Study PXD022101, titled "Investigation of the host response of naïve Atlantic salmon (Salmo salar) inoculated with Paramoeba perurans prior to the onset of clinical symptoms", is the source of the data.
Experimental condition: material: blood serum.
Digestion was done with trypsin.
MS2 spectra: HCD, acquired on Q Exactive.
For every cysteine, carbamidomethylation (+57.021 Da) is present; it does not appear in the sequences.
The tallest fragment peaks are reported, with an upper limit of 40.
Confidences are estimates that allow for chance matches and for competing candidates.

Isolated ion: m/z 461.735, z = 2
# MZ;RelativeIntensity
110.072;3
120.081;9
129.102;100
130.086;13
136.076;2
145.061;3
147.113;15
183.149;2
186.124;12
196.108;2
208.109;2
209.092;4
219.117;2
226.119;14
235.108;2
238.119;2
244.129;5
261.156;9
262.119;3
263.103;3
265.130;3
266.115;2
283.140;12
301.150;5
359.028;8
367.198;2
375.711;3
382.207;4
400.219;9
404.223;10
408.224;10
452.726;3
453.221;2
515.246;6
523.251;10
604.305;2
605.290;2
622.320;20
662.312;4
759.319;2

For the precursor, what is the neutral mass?
(m/z − 1.00728) × 2 = 921.455 Da.

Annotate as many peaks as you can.
y(1) (147.11); y(2) (261.16); y(3) (408.22); y(4) (523.25); y(5) (622.32); y(6)^2+ (375.71); y(7)^2+ (404.22); b(3) (301.15); b(4) (400.22); b(5) (515.25); b(6) (662.31); y(1)-18 (129.10); y(1)-17 (130.09); y(2)-17 (244.13); y(5)-18 (604.31); y(5)-17 (605.29); y(6)-17^2+ (367.20); b(3)-18 (283.14); b(4)-18 (382.21); a(2) (145.06); precursor-18^2+ (452.73); precursor-17^2+ (453.22); int(GK) (186.12); int(DF-28) (235.11); int(FN) (262.12); int(DF) (263.10); immonium F (120.08)

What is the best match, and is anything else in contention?
DGKVDFNK (0.99)